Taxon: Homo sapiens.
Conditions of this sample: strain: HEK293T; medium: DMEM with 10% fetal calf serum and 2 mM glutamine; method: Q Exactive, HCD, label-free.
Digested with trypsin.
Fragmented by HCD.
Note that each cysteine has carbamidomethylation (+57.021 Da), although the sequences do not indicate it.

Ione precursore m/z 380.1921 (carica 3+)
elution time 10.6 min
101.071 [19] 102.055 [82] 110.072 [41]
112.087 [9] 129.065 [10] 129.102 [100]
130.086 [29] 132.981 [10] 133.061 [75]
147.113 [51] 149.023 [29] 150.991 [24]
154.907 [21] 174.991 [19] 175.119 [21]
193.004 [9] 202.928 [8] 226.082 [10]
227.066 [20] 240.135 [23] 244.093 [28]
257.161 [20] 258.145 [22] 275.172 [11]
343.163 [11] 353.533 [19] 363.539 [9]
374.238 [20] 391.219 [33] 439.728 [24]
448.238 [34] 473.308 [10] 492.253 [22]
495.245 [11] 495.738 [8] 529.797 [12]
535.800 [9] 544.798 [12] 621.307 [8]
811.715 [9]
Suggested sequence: DQNGNHVVQK [0.99]
Elemental formula: C46H75N17O17
Error: +1.6 ppm
Residues the ladder does not order: D1-Q2, G4-H6
Peak annotations: 101.071 [imm(Q)]; 110.072 [imm(H)]; 129.102 [y1-H2O]; 130.086 [y1-NH3]; 147.113 [y1]; 226.082 [b2-H2O]; 227.066 [b2-NH3]; 244.093 [b2]; 257.161 [y2-H2O]; 258.145 [y2-NH3]; 275.172 [y2]; 374.238 [y3]; 391.219 [y7²⁺]; 439.728 [y8-NH3²⁺]; 448.238 [y8²⁺]; 473.308 [y4]